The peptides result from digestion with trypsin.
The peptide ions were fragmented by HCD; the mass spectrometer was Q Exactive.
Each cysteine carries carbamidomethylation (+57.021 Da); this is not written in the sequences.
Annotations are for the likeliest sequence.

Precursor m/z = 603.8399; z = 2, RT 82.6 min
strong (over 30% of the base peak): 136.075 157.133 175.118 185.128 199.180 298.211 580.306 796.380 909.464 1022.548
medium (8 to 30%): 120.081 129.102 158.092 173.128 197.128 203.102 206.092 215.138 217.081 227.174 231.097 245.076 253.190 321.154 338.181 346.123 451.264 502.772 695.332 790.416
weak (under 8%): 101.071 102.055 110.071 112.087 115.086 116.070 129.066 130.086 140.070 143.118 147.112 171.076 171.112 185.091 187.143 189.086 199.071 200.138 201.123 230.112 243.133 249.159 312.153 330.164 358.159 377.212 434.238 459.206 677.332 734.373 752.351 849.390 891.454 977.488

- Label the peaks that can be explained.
  175.118 = y1 +R, 338.181 = y2 +Y, 451.264 = y3 +L, 580.306 = y4 +E, 695.332 = y5 +D, 796.380 = y6 +T, 909.464 = y7 +L, 1022.548 = y8 +L, 185.128 = b2 +AL, 298.211 = b3 +L, 158.092 = y1-17, 321.154 = y2-17, 434.238 = y3-17, 891.454 = y7-18, 502.772 = y8-18^2+, 157.133 = a2, 187.143 = internal LT-28, 189.086 = internal TD-28, 197.128 = internal LT-18, 199.071 = internal TD-18, 199.180 = internal LL-28, 215.138 = internal LT, 217.081 = internal TD, 227.174 = internal LL, 243.133 = internal EL, 245.076 = internal DE, 312.153 = internal LTD-18, 330.164 = internal LTD, 346.123 = internal TDE, 358.159 = internal DEL, 459.206 = internal LTDE, 102.055 = Imm-E, 112.087 = Imm-R-17, 136.075 = Imm-Y

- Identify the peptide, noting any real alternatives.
  ALLLTDELYR 99%

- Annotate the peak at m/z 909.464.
  The peak at m/z 909.464 belongs to y7, i.e. the last 7 residues (LTDELYR), charge 1+.

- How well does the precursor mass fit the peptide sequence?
  Against the calculated m/z of 603.8401, the error is -0.3 ppm.

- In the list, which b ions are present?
  b2 and b3.